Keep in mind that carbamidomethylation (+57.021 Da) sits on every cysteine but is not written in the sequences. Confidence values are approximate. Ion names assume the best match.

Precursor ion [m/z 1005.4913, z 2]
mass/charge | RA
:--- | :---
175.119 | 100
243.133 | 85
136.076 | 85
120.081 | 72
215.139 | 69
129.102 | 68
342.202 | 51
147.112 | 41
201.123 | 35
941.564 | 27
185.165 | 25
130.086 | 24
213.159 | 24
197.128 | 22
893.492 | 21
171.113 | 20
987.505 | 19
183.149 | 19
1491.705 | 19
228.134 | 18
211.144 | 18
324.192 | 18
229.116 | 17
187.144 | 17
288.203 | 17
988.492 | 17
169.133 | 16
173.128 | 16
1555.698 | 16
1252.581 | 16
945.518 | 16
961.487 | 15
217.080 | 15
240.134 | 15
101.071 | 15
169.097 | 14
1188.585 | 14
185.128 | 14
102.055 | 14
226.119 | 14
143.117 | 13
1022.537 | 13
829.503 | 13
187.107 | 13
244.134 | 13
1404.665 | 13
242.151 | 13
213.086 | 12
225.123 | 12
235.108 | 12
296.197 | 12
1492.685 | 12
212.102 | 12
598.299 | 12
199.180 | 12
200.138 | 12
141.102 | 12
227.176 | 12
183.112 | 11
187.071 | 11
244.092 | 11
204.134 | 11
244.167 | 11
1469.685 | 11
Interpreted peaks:
102.055	a1
136.076	imm Y
175.119	y1
215.139	a2
225.123	b2-H2O
243.133	b2
244.134	b2 M+1
288.203	y2
296.197	internal PVV
324.192	b3-H2O
342.202	b3
598.299	y4
893.492	y7
1022.537	y8
1188.585	y10-CH4SO
1252.581	y10
1404.665	y12-CH4SO
1555.698	y13
Peptide call: EIVLSSEN(deam)DEPVVM(ox)YLR - 95%
Modifications: deamidation on N8 and oxidation on M14 | Molecular formula: C87H140N20O32S | Error: +0.9 ppm | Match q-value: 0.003 | Residues whose order the peaks leave open: E1-I2, S5-E7, N8-D9, P11-V13, M14-Y15

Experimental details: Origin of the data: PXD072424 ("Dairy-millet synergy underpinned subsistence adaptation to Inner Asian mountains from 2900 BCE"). Sample details: organism: Homo sapiens; material: dental calculus; extract: EDTA demineralization, FASP tryptic digest. The sample was digested using trypsin. Acquisition was done on Q Exactive HF.